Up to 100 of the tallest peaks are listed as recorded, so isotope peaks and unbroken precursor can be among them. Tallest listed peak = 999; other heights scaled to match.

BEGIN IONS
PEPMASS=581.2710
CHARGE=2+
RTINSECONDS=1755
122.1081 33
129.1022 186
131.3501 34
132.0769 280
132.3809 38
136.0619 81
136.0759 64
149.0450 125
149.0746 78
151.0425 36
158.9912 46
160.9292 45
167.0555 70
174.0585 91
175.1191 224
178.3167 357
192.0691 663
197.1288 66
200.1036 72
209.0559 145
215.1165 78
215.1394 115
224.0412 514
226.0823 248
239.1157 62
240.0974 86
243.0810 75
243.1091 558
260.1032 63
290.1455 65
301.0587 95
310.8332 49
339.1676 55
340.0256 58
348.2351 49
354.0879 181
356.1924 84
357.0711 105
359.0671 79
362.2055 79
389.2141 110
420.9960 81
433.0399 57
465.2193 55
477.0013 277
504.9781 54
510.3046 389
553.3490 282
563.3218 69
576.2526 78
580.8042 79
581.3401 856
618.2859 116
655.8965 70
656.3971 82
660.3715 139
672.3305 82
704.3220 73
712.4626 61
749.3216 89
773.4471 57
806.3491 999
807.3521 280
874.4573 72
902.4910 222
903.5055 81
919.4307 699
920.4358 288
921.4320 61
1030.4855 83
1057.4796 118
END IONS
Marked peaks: y1+ 175.1191; y2+ 290.1455; y3+ 389.2141; y5+ 618.2859; y6+ 749.3216; y7+ 806.3491; y8+ 919.4307; b2+ 243.1091; b3+ 356.1924; b2-NH3+ 226.0823; b3-NH3+ 339.1676; a2+ 215.1165; y7+ 13C 807.3521; y8+ 13C 920.4358; y8+ 13C2 921.4320
Interpretation: NQLGMNDVDR, 99%
Theoretical neutral mass: 1160.5244 Da | Share of listed intensity explained: 34% | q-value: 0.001 | Termini: one end was not made by the enzyme | Stretches of unproven order: N1-Q2, N6-D7

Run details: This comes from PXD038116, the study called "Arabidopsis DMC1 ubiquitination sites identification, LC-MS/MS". The study asks how the meiotic recombinase DMC1 of Arabidopsis is ubiquitinated and degraded. Recombinant DMC1 expressed in and purified from E. coli was ubiquitinated in vitro and analysed by LC-MS/MS to map ubiquitinated lysines. Experimental condition: organism: Arabidopsis thaliana; material: recombinant DMC1 protein purified from Escherichia coli; treatment: in vitro ubiquitination assay. enzyme=trypsin. Measurements were performed with Orbitrap Fusion Lumos as the instrument.